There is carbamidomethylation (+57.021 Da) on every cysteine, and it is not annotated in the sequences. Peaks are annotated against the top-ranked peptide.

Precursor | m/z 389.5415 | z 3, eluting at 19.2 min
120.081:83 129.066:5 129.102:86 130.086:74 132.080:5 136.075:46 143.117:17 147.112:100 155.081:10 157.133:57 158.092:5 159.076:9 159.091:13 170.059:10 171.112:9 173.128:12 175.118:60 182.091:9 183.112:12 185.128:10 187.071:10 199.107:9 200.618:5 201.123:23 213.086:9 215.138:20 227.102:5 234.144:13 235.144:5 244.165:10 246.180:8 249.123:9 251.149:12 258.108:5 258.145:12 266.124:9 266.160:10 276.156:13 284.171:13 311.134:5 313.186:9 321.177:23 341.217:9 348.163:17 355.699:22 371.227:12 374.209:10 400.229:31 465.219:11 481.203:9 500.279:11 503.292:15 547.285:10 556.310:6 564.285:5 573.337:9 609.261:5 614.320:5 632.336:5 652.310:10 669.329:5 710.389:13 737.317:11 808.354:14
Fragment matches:
129.10 → y1-18
130.09 → y1-17
147.11 → y1
201.12 → a2
246.18 → y2
355.70 → y6^2
465.22 → internal HQQA
481.20 → internal DDLH
556.31 → y5-17
573.34 → y5
710.39 → y6
Peptide candidates: {"LDDLHQQAVK": 0.90}
Formula: C50H83N15O17
Precursor mass error: -5.5 ppm
Intensity explained: 32%
Bonds covered: 4 of 9
Protein: Kinetochore protein NDC80 homolog (Ndc80, Q9D0F1)
Residues the ladder does not order: L1-L4, Q6-A8

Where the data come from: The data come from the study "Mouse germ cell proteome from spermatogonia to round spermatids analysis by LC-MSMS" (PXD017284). Taxonomy: Mus musculus. Experimental condition: material: male germ cells; fraction: fraction 1. Proteins were proteolysed with trypsin. The measurements used Q Exactive HF as the mass spectrometer and HCD for fragmentation.